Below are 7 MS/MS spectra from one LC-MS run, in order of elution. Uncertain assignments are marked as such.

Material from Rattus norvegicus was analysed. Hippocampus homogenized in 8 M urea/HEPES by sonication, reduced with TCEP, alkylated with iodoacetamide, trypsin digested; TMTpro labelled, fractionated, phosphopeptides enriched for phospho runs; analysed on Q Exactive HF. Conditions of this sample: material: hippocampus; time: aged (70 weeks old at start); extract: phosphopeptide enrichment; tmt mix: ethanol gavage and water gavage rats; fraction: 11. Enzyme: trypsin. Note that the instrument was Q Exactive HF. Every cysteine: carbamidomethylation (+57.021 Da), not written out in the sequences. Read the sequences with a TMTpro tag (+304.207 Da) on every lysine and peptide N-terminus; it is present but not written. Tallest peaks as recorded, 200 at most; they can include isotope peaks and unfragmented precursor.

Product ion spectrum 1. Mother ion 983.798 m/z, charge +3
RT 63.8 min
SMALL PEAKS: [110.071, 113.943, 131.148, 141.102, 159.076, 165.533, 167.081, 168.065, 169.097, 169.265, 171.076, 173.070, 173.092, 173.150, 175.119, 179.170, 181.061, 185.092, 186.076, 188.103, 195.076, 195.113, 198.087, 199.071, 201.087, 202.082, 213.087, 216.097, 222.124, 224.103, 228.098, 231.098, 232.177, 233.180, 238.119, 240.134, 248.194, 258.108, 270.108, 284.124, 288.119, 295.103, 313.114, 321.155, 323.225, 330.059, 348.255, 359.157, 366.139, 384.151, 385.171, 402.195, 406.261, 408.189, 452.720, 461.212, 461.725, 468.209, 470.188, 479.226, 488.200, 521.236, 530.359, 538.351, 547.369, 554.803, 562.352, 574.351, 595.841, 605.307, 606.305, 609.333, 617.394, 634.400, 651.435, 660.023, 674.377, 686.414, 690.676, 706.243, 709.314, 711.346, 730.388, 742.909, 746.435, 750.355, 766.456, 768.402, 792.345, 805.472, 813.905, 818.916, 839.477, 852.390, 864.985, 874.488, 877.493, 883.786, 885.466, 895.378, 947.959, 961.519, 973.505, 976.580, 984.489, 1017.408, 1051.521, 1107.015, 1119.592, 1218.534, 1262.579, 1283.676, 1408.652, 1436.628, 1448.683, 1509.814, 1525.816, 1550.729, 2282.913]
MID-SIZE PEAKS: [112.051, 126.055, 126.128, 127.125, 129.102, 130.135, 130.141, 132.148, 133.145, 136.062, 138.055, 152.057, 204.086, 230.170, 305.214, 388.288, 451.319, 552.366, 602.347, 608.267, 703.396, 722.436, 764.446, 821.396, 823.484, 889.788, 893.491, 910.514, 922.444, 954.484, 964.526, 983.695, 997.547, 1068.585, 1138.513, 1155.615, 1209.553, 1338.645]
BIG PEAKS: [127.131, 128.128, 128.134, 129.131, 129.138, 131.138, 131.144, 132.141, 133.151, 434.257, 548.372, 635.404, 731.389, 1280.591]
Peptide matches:
- EPAEPGS(ph)PSAETEGASASSTSSPK (good)
Fragment ions: b4 at 731.389, y2 at 548.372, y3 at 635.404, reporter at 129.131, reporter at 128.128, reporter at 133.151, reporter at 129.138, reporter at 127.131, b1 at 434.257, reporter at 131.144, reporter at 131.138, reporter at 128.134, reporter at 132.141, reporter at 130.135, reporter at 133.145, reporter at 132.148, reporter at 130.141, reporter at 127.125, y1 at 451.319, reporter at 126.128, b7-H3PO4 at 954.484, y7 at 997.547, y4 at 722.436, y5 at 823.484, b11-H3PO4 at 1338.645, y6 at 910.514, whole tag at 305.214, b3 at 602.347, a4 at 703.396, y8 at 1068.585, y9 at 1155.615, y6-NH3 at 893.491, PS-H2O internal at 167.081, SAE internal at 288.119, PA internal at 169.097, PA-CO internal at 141.102, b11 at 1436.628, EGA internal at 258.108, AE internal at 201.087, b6 at 885.466, EPG internal at 284.124, b9-H2O at 1218.534, ET internal at 231.098, TEGA internal at 359.157, y11 at 1283.676, PSAE internal at 385.171, SAE-H2O internal at 270.108, a1 at 406.261, y3-H2O at 617.394, GAS-H2O internal at 198.087, AE-CO internal at 173.092, reporter at 131.148, GAS internal at 216.097, a3 at 574.351, y5-H2O at 805.472, ET-H2O internal at 213.087, SA internal at 159.076, y2-H2O at 530.359, PS internal at 185.092

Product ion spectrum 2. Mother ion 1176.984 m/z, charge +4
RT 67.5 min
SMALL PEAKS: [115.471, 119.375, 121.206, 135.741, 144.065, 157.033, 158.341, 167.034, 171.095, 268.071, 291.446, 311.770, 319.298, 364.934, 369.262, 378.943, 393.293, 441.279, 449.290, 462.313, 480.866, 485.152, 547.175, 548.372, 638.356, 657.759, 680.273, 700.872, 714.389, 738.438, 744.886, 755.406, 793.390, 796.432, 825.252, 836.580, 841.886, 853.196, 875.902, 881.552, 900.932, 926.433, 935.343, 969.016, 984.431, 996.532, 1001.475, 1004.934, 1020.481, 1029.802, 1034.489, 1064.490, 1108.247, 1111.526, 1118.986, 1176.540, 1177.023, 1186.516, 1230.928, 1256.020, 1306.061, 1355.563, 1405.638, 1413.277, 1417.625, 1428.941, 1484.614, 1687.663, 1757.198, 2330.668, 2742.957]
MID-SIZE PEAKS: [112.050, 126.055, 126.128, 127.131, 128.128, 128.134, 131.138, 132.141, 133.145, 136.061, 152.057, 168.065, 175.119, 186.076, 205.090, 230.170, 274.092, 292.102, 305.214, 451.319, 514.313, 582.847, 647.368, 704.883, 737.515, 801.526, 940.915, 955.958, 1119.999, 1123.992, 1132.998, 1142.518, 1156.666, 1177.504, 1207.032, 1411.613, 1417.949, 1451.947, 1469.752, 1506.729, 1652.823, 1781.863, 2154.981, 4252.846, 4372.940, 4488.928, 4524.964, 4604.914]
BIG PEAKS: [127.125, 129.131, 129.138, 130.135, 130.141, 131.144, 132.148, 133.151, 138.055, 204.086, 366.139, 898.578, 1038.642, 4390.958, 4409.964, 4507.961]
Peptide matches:
- KVSDGS(ph)EDEDEEEDEEES(ph)SEDS(ph)EDEEPPPKR (tentative)
- KVSDGS(ph)EDEDEEEDEEESS(ph)EDS(ph)EDEEPPPKR (speculative)
Same sequence; the site is what is uncertain.
Fragment ions, taking the likeliest candidate: y5 at 898.578, b4 at 1038.642, reporter at 133.151, reporter at 127.125, reporter at 129.138, reporter at 130.135, reporter at 129.131, reporter at 130.141, reporter at 131.144, reporter at 132.148, reporter at 128.128, reporter at 131.138, reporter at 127.131, reporter at 128.134, reporter at 126.128, reporter at 133.145, reporter at 132.141, b10-H3PO4 at 1652.823, y7 at 1156.666, b14-H3PO4 at 2154.981, b11-H3PO4 at 1781.863, y1 at 175.119, y10-H3PO4 at 1469.752, b12-H3PO4++ at 955.958, y6++ at 514.313, whole tag at 305.214, y4 at 801.526, b1 at 737.515, b15-H3PO4++ at 1142.518, b6-H3PO4++ at 582.847, b7-H3PO4++ at 647.368, y13-H2O++ at 940.915, b16-H3PO4++ at 1207.032, b8 at 1506.729, b8-H3PO4++ at 704.883, b13-H3PO4++ at 1020.481, y9++ at 700.872, y5-NH3++ at 441.279, y13-H3PO4++ at 900.932, b10++ at 875.902, b16++ at 1256.020, b3++ at 462.313, y5-NH3 at 881.552, y11++ at 841.886, y14-H3PO4++ at 984.431, b12++ at 1004.934, b2 at 836.580, b1++ at 369.262

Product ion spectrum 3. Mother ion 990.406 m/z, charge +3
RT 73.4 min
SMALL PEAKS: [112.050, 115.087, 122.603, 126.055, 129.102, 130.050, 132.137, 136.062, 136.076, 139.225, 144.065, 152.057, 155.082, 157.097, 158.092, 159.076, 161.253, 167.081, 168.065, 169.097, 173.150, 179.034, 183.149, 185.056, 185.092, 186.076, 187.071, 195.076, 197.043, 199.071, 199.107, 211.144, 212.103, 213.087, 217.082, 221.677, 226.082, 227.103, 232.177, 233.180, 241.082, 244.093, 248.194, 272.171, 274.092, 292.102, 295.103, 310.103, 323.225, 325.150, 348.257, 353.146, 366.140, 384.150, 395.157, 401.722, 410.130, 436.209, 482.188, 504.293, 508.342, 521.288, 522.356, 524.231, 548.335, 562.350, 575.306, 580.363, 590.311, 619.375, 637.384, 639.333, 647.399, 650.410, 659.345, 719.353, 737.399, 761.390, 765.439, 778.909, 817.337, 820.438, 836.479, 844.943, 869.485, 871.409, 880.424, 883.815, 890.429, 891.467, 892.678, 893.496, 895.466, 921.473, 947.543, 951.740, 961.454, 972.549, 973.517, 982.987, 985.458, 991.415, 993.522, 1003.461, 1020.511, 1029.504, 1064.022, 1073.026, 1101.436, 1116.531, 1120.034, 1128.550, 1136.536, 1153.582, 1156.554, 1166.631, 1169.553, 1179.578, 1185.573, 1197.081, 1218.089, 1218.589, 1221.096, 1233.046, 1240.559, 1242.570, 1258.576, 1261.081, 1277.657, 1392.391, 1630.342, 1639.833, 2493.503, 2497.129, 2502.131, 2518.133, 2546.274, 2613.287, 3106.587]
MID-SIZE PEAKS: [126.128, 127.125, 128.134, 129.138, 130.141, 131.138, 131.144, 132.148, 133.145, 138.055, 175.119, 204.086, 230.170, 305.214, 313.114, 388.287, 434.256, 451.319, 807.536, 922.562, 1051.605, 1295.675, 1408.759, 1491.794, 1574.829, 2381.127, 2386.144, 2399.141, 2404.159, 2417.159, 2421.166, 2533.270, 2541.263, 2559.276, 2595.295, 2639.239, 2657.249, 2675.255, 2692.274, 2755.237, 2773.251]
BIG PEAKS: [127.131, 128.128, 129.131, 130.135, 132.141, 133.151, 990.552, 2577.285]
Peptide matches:
- ESS(ph)ES(ph)TNT(ph)T(ph)IEDEDTKVR (tentative)
- ESS(ph)EST(ph)NT(ph)T(ph)IEDEDTKVR (speculative)
- ESS(ph)ES(ph)T(ph)NTT(ph)IEDEDTKVR (speculative)
- ESSES(ph)T(ph)NT(ph)T(ph)IEDEDTKVR (speculative)
Same sequence; the site is what is uncertain.
Fragment ions, taking the likeliest candidate: reporter at 128.128, reporter at 133.151, reporter at 129.131, reporter at 127.131, reporter at 132.141, reporter at 130.135, reporter at 129.138, reporter at 131.144, reporter at 127.125, reporter at 132.148, reporter at 131.138, reporter at 133.145, reporter at 130.141, reporter at 128.134, reporter at 126.128, y8 at 1295.675, y9 at 1408.759, y6 at 1051.605, y4 at 807.536, y1 at 175.119, y10-H3PO4 at 1491.794, whole tag at 305.214, b1 at 434.256, y5 at 922.562, y7 at 1166.631, b4-H3PO4 at 719.353, b3-H3PO4 at 590.311, reporter at 132.137, b7-H3PO4 at 1101.436, b2 at 521.288, y8-H2O++ at 639.333, y8-H2O at 1277.657, y7-NH3++ at 575.306, y1-NH3 at 158.092

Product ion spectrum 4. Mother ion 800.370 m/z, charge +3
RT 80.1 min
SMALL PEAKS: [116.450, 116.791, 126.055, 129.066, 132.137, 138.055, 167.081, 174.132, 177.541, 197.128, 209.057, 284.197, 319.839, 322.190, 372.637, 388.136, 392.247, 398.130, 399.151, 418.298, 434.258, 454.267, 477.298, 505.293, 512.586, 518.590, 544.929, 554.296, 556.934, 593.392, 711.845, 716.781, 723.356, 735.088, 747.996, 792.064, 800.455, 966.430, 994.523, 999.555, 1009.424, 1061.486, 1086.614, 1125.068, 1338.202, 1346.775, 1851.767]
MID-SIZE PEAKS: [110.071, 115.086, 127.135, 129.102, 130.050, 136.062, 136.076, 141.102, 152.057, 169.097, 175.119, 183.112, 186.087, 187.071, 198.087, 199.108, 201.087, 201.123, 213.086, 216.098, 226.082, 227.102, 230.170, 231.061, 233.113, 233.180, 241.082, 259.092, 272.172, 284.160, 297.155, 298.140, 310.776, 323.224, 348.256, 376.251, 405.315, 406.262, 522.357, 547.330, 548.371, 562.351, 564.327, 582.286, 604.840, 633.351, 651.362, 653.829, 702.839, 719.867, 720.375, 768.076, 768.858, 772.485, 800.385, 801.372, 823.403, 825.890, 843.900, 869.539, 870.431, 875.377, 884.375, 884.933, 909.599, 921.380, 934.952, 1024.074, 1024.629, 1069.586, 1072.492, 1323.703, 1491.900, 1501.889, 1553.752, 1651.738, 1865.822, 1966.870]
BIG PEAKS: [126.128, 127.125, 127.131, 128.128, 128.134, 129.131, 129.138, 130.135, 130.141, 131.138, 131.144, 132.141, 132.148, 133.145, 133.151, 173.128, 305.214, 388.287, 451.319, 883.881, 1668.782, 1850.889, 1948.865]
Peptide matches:
- TAKDS(ph)DDDDDVTVTVD (firm)
Fragment ions: b10-H3PO4 at 1668.782, reporter at 131.138, reporter at 132.141, reporter at 129.138, reporter at 130.135, reporter at 133.145, reporter at 129.131, reporter at 128.128, reporter at 127.125, reporter at 128.134, reporter at 132.148, reporter at 133.151, reporter at 131.144, reporter at 127.131, reporter at 130.141, b10++ at 883.881, reporter at 126.128, b12-H2O at 1948.865, whole tag at 305.214, b10++ isotope at 884.375, b3 at 909.599, b4 at 1024.629, y6 at 633.351, b9-H3PO4 at 1553.752, b9 at 1651.738, b7-H3PO4 at 1323.703, b11 at 1865.822, b5-H3PO4++ at 547.330, y2 at 233.113, b12 at 1966.870, b8-H3PO4++ isotope at 720.375, b1 at 406.262, b10-NH3++ at 875.377, b8++ at 768.858, b6-H3PO4++ at 604.840, b12-H3PO4++ at 934.952, b7-NH3++ at 702.839, b8-H3PO4++ at 719.867, reporter at 127.135, b6++ at 653.829, reporter at 132.137, b2 at 477.298

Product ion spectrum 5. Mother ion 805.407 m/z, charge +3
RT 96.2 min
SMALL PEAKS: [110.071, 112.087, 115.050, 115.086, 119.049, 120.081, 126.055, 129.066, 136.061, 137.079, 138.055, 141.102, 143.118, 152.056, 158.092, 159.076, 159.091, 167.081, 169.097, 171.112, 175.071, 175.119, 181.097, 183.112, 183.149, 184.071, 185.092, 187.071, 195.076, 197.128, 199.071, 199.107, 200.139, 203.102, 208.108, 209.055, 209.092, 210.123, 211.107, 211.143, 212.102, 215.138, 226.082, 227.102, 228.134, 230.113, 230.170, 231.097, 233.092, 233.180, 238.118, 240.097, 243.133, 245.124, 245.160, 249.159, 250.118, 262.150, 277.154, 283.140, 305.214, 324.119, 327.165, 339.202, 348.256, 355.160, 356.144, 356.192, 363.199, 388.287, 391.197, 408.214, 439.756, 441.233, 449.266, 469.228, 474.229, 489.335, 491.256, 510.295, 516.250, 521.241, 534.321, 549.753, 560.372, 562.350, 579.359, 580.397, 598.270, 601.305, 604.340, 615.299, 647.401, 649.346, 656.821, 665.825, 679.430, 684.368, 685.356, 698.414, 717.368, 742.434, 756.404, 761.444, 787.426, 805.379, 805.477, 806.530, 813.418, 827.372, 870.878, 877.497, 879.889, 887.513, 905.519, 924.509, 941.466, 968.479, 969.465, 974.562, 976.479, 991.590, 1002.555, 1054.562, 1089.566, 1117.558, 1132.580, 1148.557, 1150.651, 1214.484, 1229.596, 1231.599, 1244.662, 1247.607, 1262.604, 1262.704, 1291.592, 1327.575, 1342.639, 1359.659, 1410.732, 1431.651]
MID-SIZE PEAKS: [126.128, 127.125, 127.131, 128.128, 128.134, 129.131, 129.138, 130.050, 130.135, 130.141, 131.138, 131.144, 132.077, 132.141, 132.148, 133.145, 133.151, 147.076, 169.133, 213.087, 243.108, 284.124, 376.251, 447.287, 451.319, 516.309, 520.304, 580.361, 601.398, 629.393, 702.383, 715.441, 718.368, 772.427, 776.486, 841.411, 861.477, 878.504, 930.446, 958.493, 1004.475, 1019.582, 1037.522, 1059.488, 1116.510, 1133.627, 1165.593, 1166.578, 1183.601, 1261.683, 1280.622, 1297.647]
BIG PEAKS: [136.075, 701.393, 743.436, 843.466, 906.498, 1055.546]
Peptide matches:
- AASLNY(ph)LNQPN(deam)AAPLQTSR (good)
- AAS(ph)LNYLNQPNAAPLQTSR picked at isotope +1 (speculative)
Fragment ions, taking the likeliest candidate: y10 at 1055.546, b5-H2O at 743.436, imm(Y) at 136.075, y6 at 701.393, y8 at 843.466, b4-H2O at 629.393, b6 at 1004.475, y12 at 1297.647, y7 at 772.427, y9 at 958.493, reporter at 133.151, reporter at 128.128, reporter at 127.131, reporter at 129.138, b1 at 376.251, reporter at 127.125, reporter at 131.138, reporter at 131.144, reporter at 130.141, reporter at 133.145, reporter at 132.148, reporter at 128.134, reporter at 132.141, reporter at 129.131, b3-H2O at 516.309, reporter at 126.128, PN(deam)A internal at 284.124, reporter at 130.135, PN(deam) internal at 213.087, y11-NH3 at 1166.578, y11 at 1183.601, b2 at 447.287, NQ internal at 243.108, y11-H2O at 1165.593, y12-NH3 at 1280.622, PN(deam)-CO internal at 185.092, y3 at 363.199, y1 at 175.119, a6 at 976.479, y6-NH3 at 684.368, PN(deam)AA internal at 355.160, a1 at 348.256, LN internal at 228.134, whole tag at 305.214, imm(Y) isotope at 137.079, PLQ internal at 339.202, b9 at 1359.659, PL-CO internal at 183.149, y4 at 491.256, y2 at 262.150, b5 at 761.444, QT-H2O internal at 212.102, b4 at 647.401, b8 at 1231.599, b7 at 1117.558, y13 at 1410.732, LNQ internal at 356.192, N(deam)A internal at 187.071, AP-CO internal at 141.102, PL internal at 211.143, y5 at 604.340, QT internal at 230.113, y4-NH3 at 474.229, LN-CO internal at 200.139, b9-NH3 at 1342.639, y1-NH3 at 158.092, y2-NH3 at 245.124, b3 at 534.321, AP internal at 169.097, a7 at 1089.566, y9-NH3 at 941.466, AS internal at 159.076, imm(R-NH3) at 112.087

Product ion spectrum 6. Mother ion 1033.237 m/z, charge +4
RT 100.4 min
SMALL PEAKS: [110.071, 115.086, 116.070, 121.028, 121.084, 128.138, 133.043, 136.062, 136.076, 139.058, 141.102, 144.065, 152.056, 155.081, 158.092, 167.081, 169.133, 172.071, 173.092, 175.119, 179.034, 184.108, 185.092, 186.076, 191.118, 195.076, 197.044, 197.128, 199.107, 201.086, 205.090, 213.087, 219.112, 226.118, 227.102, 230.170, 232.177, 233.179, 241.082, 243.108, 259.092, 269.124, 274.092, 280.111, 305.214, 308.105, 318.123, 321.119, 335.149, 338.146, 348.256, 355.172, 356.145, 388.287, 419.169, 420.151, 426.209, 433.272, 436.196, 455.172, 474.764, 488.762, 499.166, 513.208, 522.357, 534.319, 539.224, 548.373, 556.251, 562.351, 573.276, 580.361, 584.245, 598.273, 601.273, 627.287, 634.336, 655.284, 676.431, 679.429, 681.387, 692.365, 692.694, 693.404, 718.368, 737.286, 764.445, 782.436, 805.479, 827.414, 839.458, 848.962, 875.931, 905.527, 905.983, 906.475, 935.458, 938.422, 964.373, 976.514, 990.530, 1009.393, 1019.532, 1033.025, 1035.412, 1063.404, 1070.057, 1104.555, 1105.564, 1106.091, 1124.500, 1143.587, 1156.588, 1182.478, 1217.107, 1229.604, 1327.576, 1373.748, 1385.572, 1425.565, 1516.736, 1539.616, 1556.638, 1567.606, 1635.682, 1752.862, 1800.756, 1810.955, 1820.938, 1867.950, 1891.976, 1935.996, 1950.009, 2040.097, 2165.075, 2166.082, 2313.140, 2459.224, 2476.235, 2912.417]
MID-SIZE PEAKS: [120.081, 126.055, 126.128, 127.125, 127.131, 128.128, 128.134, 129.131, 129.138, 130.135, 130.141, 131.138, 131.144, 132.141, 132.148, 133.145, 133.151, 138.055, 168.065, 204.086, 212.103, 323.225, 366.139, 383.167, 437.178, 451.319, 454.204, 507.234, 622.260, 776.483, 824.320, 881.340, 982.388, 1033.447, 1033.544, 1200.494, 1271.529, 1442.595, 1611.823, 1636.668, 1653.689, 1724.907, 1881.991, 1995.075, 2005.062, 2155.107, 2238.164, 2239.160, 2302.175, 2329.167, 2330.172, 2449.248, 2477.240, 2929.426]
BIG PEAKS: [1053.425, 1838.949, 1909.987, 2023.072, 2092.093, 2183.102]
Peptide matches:
- CRQTFIGHESDINAVAFFPNGYAFTTGSDDATCR (tentative)
Fragment ions: y9 at 982.388, y8 at 881.340, b19-H2O at 2477.240, imm(F) at 120.081, reporter at 130.141, reporter at 127.125, reporter at 126.128, reporter at 132.148, reporter at 130.135, y4 at 507.234, reporter at 131.144, reporter at 128.128, reporter at 133.151, reporter at 128.134, reporter at 127.131, reporter at 129.138, reporter at 129.131, reporter at 131.138, reporter at 132.141, reporter at 133.145, y5 at 622.260, y7 at 824.320, y1 at 175.119, y6 at 737.286, whole tag at 305.214, imm(C(cam)) at 133.043, imm(H) at 110.071, y9-H2O at 964.373, imm(Y) at 136.076, y3 at 436.196, y3-NH3 at 419.169, y2-NH3 at 318.123, y1-NH3 at 158.092, y2 at 335.149, y15 at 1635.682, imm(F) isotope at 121.084, reporter at 128.138

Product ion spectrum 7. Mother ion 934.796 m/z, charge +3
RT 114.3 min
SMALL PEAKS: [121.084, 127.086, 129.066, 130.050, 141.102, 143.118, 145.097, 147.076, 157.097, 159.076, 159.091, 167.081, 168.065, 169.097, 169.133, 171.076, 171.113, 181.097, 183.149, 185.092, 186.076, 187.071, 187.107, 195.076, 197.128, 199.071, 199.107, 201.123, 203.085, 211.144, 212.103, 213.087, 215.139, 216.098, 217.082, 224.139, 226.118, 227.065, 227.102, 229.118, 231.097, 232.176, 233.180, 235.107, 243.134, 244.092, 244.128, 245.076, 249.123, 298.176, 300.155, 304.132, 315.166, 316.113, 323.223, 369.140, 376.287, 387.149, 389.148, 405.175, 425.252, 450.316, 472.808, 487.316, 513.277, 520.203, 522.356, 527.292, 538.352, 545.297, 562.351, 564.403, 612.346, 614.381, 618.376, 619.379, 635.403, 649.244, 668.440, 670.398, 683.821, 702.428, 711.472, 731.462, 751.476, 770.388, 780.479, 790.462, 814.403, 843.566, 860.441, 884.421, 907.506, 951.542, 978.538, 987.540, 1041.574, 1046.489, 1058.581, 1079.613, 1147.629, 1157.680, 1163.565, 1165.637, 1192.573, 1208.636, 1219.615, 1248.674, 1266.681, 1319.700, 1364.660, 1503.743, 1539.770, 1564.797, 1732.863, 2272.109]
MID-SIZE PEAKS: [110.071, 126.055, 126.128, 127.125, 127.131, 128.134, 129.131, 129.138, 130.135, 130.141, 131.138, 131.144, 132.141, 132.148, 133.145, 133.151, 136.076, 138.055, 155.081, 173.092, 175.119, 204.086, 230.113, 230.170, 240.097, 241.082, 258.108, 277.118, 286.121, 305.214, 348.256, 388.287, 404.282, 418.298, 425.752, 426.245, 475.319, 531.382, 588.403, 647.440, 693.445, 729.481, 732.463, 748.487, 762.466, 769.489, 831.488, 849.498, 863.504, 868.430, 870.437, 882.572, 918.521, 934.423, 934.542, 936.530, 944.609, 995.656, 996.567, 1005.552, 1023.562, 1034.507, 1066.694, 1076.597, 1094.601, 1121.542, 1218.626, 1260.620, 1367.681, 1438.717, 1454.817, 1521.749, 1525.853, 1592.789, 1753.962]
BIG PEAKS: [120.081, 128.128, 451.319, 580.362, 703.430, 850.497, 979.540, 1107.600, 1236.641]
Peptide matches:
- VALDFEQEMATAASSSS(ph)LEK (good)
- VALDFEQEMATAASSS(ph)SLEK (speculative)
Same sequence; the site is what is uncertain.
Fragment ions, taking the likeliest candidate: b8 at 1236.641, b6 at 979.540, b4 at 703.430, y1 at 451.319, b5 at 850.497, imm(F) at 120.081, b7 at 1107.600, y2 at 580.362, reporter at 128.128, EQ internal at 258.108, reporter at 129.138, reporter at 133.151, reporter at 132.148, reporter at 133.145, reporter at 132.141, reporter at 131.138, reporter at 130.141, reporter at 127.131, reporter at 129.131, reporter at 131.144, reporter at 127.125, reporter at 128.134, reporter at 130.135, b3 at 588.403, b1 at 404.282, reporter at 126.128, b9 at 1367.681, y7-H3PO4 at 1023.562, y5-H3PO4 at 849.498, b2 at 475.319, b10 at 1438.717, whole tag at 305.214, EQ-H2O internal at 240.097, y8-H3PO4 at 1094.601, y3 at 693.445, y4-H3PO4 at 762.466, y6-H3PO4 at 936.530, b12-H2O at 1592.789, FE internal at 277.118, MAT-H2O internal at 286.121, y6 at 1034.507, b11-H2O at 1521.749, y7 at 1121.542, AAS internal at 230.113, b8-H2O at 1218.626, AT internal at 173.092, AT-H2O internal at 155.081, ATA-H2O internal at 226.118, FEQ internal at 405.175, y8 at 1192.573, y2-H2O at 562.351, EQE internal at 387.149, EQE-H2O internal at 369.140, y9-H3PO4 at 1165.637, y10-H3PO4 at 1266.681, LD-CO internal at 201.123, imm(F) isotope at 121.084, b11 at 1539.770, LD internal at 229.118, y10 at 1364.660, y5-H3PO4++ at 425.252, ALD internal at 300.155, QEM internal at 389.148, a1 at 376.287, AT-CO internal at 145.097, AS internal at 159.076, y4 at 860.441, LE-CO internal at 215.139, AAS-H2O internal at 212.103, LE internal at 243.134, a6 at 951.542, FE-CO internal at 249.123, ATA internal at 244.128, MA internal at 203.085, MAT internal at 304.132, ATAA internal at 315.166, DFEQ internal at 520.203